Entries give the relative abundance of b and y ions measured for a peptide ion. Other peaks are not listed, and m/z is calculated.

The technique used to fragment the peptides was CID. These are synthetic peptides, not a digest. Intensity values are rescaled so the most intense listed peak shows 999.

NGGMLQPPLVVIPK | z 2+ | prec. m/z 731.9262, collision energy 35
<peaks>
1316.7395;62 (b13),
1234.7592;6 (y11),
1219.6868;123 (b12),
1106.6027;69 (b11),
1103.7188;146 (y10),
1007.5342;23 (b10),
990.6346;281 (y9),
908.4658;13 (b9),
862.5760;999 (y8),
795.3818;2 (b8),
765.5233;14 (y7),
698.3290;23 (b7),
674.9047;21 (y13^2+),
668.4705;23 (y6),
646.3940;22 (y12^2+),
601.2762;364 (b6),
555.3865;30 (y5),
552.3630;9 (y10^2+),
473.2177;87 (b5),
456.3181;119 (y4),
383.2653;10 (y7^2+),
360.1336;84 (b4),
357.2496;77 (y3),
244.1656;40 (y2),
229.0931;39 (b3)
</peaks>

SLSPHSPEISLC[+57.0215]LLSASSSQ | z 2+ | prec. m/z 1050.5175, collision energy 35
<peaks>
1866.9266;43 (b18),
1812.8796;10 (y17),
1779.8945;84 (b17),
1692.8625;245 (b16),
1621.8254;282 (b15),
1578.7679;53 (y15),
1534.7933;999 (b14),
1491.7360;87 (y14),
1421.7094;266 (b13),
1308.6252;180 (b12),
1265.6406;104 (y12),
1152.5565;206 (y11),
1148.5946;253 (b11),
1065.5245;39 (y10),
1035.5105;107 (b10),
977.4830;338 (b19^2+),
952.4404;258 (y9),
950.4595;399 (y18^2+),
948.4785;391 (b9),
906.9435;638 (y17^2+),
890.4509;188 (b17^2+),
858.4171;48 (y16^2+),
846.9349;90 (b16^2+),
835.3945;76 (b8),
811.4163;30 (b15^2+),
792.4098;101 (y8),
711.3583;5 (b13^2+),
706.3519;24 (b7),
679.3257;151 (y7),
609.2991;90 (b6),
574.8010;15 (b11^2+),
566.2416;254 (y6),
522.2671;41 (b5),
479.2096;115 (y5),
408.1725;67 (y4)
</peaks>

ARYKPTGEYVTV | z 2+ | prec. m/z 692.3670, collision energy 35
<peaks>
1266.6477;1 (b11),
1165.6000;146 (b10),
1156.5885;21 (y10),
1066.5316;69 (b9),
993.5251;3 (y9),
903.4683;148 (b8),
865.4302;127 (y8),
774.4257;30 (b7),
768.3774;3 (y7),
717.4042;27 (b6),
667.3297;12 (y6),
633.8275;500 (b11^2+),
616.3566;54 (b5),
583.3036;999 (b10^2+),
533.7695;227 (b9^2+),
519.3038;304 (b4),
497.2662;5 (y9^2+),
481.2657;26 (y4),
452.2378;73 (b8^2+),
391.2088;41 (b3),
387.7165;13 (b7^2+),
359.2057;9 (b6^2+),
318.2024;20 (y3),
228.1455;31 (b2),
219.1339;47 (y2)
</peaks>

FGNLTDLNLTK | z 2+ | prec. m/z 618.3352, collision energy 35
<peaks>
1089.5575;54 (b10),
1088.5946;52 (y10),
1031.5731;78 (y9),
988.5098;51 (b9),
917.5302;185 (y8),
875.4258;15 (b8),
804.4462;999 (y7),
761.3828;54 (b7),
703.3985;336 (y6),
648.2988;49 (b6),
588.3715;131 (y5),
544.8010;20 (y10^2+),
533.2719;71 (b5),
516.2902;137 (y9^2+),
475.2875;139 (y4),
459.2687;5 (y8^2+),
432.2242;186 (b4),
361.2445;40 (y3),
352.2029;5 (y6^2+),
319.1401;206 (b3),
248.1605;58 (y2),
205.0972;20 (b2)
</peaks>

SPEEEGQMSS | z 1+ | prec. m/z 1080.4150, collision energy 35
<peaks>
993.3830;80 (y9),
975.3724;619 (b9),
896.3302;62 (y8),
888.3404;999 (b8),
767.2876;69 (y7),
757.2999;192 (b7),
638.2450;17 (y6),
629.2413;62 (b6),
572.2198;140 (b5),
509.2024;7 (y5),
452.1810;11 (y4),
443.1772;44 (b4),
324.1224;6 (y3)
</peaks>

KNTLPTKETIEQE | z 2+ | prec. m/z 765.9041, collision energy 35
<peaks>
1402.7061;128 (y12),
1383.7478;5 (b12),
1288.6631;87 (y11),
1255.6892;343 (b11),
1187.6154;61 (y10),
1126.6466;377 (b10),
1074.5314;999 (y9),
1013.5626;97 (b9),
977.4786;28 (y8),
912.5149;79 (b8),
876.4309;52 (y7),
783.4723;70 (b7),
748.3359;161 (y6),
692.3776;358 (b12^2+),
655.3774;35 (b6),
644.8352;2 (y11^2+),
628.3483;79 (b11^2+),
619.2933;87 (y5),
594.3113;2 (y10^2+),
563.8270;25 (b10^2+),
537.7693;10 (y9^2+),
518.2457;19 (y4),
507.2849;6 (b9^2+),
489.2429;7 (y8^2+),
457.2769;250 (b4),
405.1616;56 (y3),
392.2398;1 (b7^2+),
344.1928;17 (b3),
328.1923;1 (b6^2+),
276.1190;59 (y2),
243.1452;51 (b2)
</peaks>

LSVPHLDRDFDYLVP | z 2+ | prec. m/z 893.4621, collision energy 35
<peaks>
1672.8330;1 (y14),
1670.8536;1 (b14),
1571.7853;5 (b13),
1486.7325;2 (y12),
1458.7012;3 (b12),
1295.6378;7 (b11),
1252.6208;1 (y10),
1180.6110;9 (b10),
1139.5367;2 (y9),
1033.5425;2 (b9),
1024.5098;2 (y8),
918.5156;1 (b8),
868.4087;3 (y7),
835.9305;999 (b14^2+),
793.4041;12 (y13^2+),
786.3963;208 (b13^2+),
762.4145;13 (b7),
753.3818;4 (y6),
729.8542;28 (b12^2+),
695.3435;3 (y11^2+),
648.3226;2 (b11^2+),
647.3875;3 (b6),
606.3134;4 (y5),
534.3035;1 (b5),
491.2864;3 (y4),
459.7614;1 (b8^2+),
397.2445;2 (b4)
</peaks>

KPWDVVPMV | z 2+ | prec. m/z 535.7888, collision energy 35
<peaks>
953.4913;133 (b8),
942.4753;5 (y8),
845.4226;30 (y7),
822.4509;17 (b7),
725.3981;999 (b6),
659.3433;8 (y6),
626.3297;102 (b5),
544.3163;4 (y5),
527.2612;214 (b4),
477.2493;379 (b8^2+),
445.2479;45 (y4),
411.7291;215 (b7^2+),
363.2027;14 (b6^2+),
346.1795;775 (y3),
313.6685;2 (b5^2+),
264.1343;6 (b4^2+),
249.1267;32 (y2),
226.1550;22 (b2)
</peaks>

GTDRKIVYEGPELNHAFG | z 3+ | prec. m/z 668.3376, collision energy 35
<peaks>
1572.8016;2 (b14),
1345.6747;2 (b12),
1332.6219;9 (y12),
1233.5535;52 (y11),
1216.6321;4 (b11),
1119.5793;109 (b10),
1070.4901;140 (y10),
1062.5579;168 (b9),
973.4919;17 (y17^2+),
941.4476;554 (y9),
933.5153;100 (b8),
890.9525;766 (b16^2+),
884.4261;401 (y8),
855.4339;711 (b15^2+),
787.4041;999 (y14^2+),
787.3734;999 (y7),
786.9045;999 (b14^2+),
770.4519;273 (b7),
729.8830;133 (b13^2+),
723.3566;50 (y13^2+),
673.3409;66 (b12^2+),
671.3835;18 (b6),
658.3307;194 (y6),
617.2804;358 (y11^2+),
608.8196;108 (b11^2+),
560.2933;566 (b10^2+),
558.2994;149 (b5),
545.2466;146 (y5),
535.7487;63 (y10^2+),
531.7825;508 (b9^2+),
471.2274;97 (y9^2+),
467.2613;203 (b8^2+),
442.7167;134 (y8^2+),
431.2037;115 (y4),
430.2045;68 (b4),
394.1903;16 (y7^2+),
385.7296;109 (b7^2+),
336.1954;3 (b6^2+),
294.1448;41 (y3),
274.1034;23 (b3),
273.1270;42 (y5^2+),
223.1077;101 (y2),
216.1055;4 (y4^2+)
</peaks>

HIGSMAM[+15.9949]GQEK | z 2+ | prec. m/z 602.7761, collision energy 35
<peaks>
1067.4860;129 (y10),
1058.4393;72 (b10),
954.4019;999 (y9),
929.3968;49 (b9),
897.3805;65 (y8),
810.3484;35 (y7),
801.3382;18 (b8),
744.3168;42 (b7),
679.3079;48 (y6),
608.2708;50 (y5),
534.2466;82 (y10^2+),
529.7233;43 (b10^2+),
526.2442;46 (b5),
477.7046;8 (y9^2+),
461.2354;47 (y4),
449.1939;11 (y8^2+),
404.2140;10 (y3),
401.1727;9 (b8^2+),
395.2037;14 (b4),
340.1576;4 (y6^2+),
308.1717;12 (b3),
299.1443;8 (b6^2+),
276.1554;17 (y2),
251.1503;310 (b2)
</peaks>